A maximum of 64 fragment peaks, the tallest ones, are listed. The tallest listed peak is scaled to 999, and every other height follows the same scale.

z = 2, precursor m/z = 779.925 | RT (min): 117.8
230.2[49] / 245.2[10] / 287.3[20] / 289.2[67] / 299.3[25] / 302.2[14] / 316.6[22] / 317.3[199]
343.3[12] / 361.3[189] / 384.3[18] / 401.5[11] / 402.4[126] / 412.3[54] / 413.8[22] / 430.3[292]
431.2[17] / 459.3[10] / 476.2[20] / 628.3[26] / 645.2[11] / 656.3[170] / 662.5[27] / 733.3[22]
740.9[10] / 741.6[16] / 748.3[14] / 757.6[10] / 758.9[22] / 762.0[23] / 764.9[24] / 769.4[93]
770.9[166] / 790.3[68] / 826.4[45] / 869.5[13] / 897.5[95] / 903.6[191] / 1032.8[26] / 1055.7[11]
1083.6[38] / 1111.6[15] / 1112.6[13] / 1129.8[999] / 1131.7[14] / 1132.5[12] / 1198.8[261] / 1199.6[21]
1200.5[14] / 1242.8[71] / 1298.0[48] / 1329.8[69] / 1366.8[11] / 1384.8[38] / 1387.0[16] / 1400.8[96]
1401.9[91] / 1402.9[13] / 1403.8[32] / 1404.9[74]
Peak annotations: 289.2 = a1 | 317.3 = b1 | 361.3 = y3 | 402.4 = a2 | 412.3 = b2-H2O | 430.3 = b2 | 431.2 = b2 M+1 | 628.3 = a4 | 656.3 = b4 | 662.5 = y5 | 733.3 = y6 | 769.4 = b5 | 770.9 = prec-H2O++ | 790.3 = y7 | 826.4 = b6 | 897.5 = b7 | 903.6 = y8 | 1083.6 = b8 | 1129.8 = y10 | 1198.8 = b9 | 1199.6 = b9 M+1 | 1242.8 = y11 | 1298.0 = b10 | 1384.8 = b11
Putative peptide: [+229.1629]-SIPELGAWDVSR
Estimated confidence: secure
Mods: a TMT 6/10/11-plex tag on the N-terminus | Molecular formula: C67[13C]4H112N17[15N]O21 | Theoretical neutral mass: 1557.8354 Da | Cleavages seen: 10 of 11 | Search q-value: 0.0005 | Source protein: 4-alpha-glucanotransferase (PAPYR_1866, A0ABQ8UTR8) | Neutral mass: 1557.835 Da

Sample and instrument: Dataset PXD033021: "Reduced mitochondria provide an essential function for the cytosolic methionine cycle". The sample derives from Paratrimastix pyriformis. Sample details: material: cells; tmt channels: differential centrifugation subcellular fractions (LOPIT). Peptides were produced with trypsin as the protease. Data were collected with CID fragmentation on Orbitrap Fusion. The fragment scans are low resolution (about ±0.5 m/z).